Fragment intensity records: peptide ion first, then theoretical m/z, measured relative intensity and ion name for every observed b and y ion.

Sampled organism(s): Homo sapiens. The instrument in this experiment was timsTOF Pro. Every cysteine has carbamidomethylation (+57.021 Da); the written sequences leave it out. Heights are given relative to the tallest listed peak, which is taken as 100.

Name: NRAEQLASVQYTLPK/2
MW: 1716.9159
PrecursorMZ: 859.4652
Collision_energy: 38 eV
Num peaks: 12
244.166 100 y2
357.250 71 y3
471.231 71 b4
749.419 56 y6
783.411 61 b7
848.488 44 y7
969.511 15 b9
1097.570 69 b10
1247.699 31 y11
1260.633 69 b11
1447.779 16 y13
1474.765 15 b13

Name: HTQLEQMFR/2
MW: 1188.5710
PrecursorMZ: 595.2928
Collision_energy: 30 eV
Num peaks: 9
239.114 16 b2
322.187 84 y2
453.228 41 y3
581.286 39 y4
609.299 54 b5
710.329 100 y5
823.413 89 y6
951.472 93 y7
1052.519 96 y8

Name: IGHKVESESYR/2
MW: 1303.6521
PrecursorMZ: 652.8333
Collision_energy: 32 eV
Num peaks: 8
436.267 44 b4
554.257 92 y4
641.289 86 y5
770.332 94 y6
869.400 100 y7
967.484 60 b9
997.495 48 y8
1134.554 64 y9

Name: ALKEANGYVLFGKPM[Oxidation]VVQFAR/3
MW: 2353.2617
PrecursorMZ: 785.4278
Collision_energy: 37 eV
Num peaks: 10
313.223 51 b3
442.266 70 b4
513.303 25 b5
530.295 100 b10++
684.367 47 b7
818.432 58 b15++
921.490 52 y16++
957.009 11 y17++
1021.530 98 y18++
1055.064 33 b19++

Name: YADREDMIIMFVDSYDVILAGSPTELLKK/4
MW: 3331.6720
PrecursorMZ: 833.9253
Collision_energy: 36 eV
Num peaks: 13
501.376 27 y4
554.261 37 b9++
742.440 32 y14++
750.305 52 b6
881.346 13 b7
972.572 41 y9
994.430 14 b8
1048.070 57 y19++
1107.514 100 b9
1113.590 25 y20++
1156.694 53 y11
1238.554 44 b10
1269.778 48 y12

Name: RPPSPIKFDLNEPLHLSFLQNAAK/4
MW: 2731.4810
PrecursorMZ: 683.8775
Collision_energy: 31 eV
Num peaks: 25
388.742 48 b7++
403.230 8 y4
438.246 42 b4
462.277 18 b8++
519.790 36 b9++
531.289 20 y5
564.812 24 y10++
576.332 87 b10++
644.373 59 y6
648.383 28 b6
669.880 38 y12++
697.875 100 b12++
746.401 53 b13++
776.478 30 b7
791.423 30 y14++
791.441 10 y7
802.943 62 b14++
878.473 38 y8
905.478 35 y16++
971.531 19 b17++
979.013 9 y17++
991.557 22 y9
1043.060 74 y18++
1128.616 19 y10
1241.700 23 y11

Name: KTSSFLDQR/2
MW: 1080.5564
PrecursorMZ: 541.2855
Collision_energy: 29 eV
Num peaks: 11
303.178 65 y2
404.214 25 b4
418.204 39 y3
531.289 52 y4
551.282 56 b5
664.366 18 b6
678.357 52 y5
765.389 43 y6
779.393 8 b7
852.421 100 y7
953.469 57 y8

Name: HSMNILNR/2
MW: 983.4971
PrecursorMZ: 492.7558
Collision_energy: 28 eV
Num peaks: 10
225.098 58 b2
289.162 65 y2
356.139 35 b3
402.246 43 y3
470.182 35 b4
515.330 34 y4
583.266 69 b5
629.373 40 y5
760.413 65 y6
847.445 100 y7

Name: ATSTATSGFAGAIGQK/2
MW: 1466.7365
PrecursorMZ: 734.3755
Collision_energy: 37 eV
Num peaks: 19
332.193 96 y3
432.209 51 b5
445.277 45 y4
516.314 40 y5
533.257 48 b6
573.336 50 y6
644.373 60 y7
677.310 29 b8
791.441 48 y8
824.378 68 b9
848.462 60 y9
895.416 38 b10
935.495 65 y10
1023.474 38 b12
1036.542 100 y11
1107.579 38 y12
1208.627 35 y13
1295.659 26 y14
1321.638 9 b15